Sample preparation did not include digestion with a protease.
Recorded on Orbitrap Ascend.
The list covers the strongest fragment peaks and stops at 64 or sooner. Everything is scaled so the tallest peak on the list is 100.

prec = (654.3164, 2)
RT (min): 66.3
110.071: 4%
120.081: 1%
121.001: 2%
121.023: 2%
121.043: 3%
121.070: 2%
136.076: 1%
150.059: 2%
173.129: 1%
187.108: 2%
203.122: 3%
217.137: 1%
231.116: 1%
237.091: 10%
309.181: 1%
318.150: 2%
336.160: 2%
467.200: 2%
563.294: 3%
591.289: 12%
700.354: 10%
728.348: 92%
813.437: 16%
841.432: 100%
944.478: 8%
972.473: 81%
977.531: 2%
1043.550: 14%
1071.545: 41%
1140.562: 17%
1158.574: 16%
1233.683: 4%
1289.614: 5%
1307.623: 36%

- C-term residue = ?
  Residue: methionine (M).

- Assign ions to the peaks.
  y1 150.059, y2 237.091, y3 336.160, y4 467.200, b5 591.289, b6 728.348, b7 841.432, b8 972.473, b9 1071.545, b10 1158.574, y3-H2O 318.150, b10-H2O 1140.562, a5 563.294, a6 700.354, a7 813.437, a8 944.478, a9 1043.550, p 1307.623, internal VS 187.108, internal MV-CO 203.122, internal MV 231.116, imm H 110.071, imm Y 136.076

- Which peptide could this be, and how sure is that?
  #1 RPSSYHIMVSM, 99%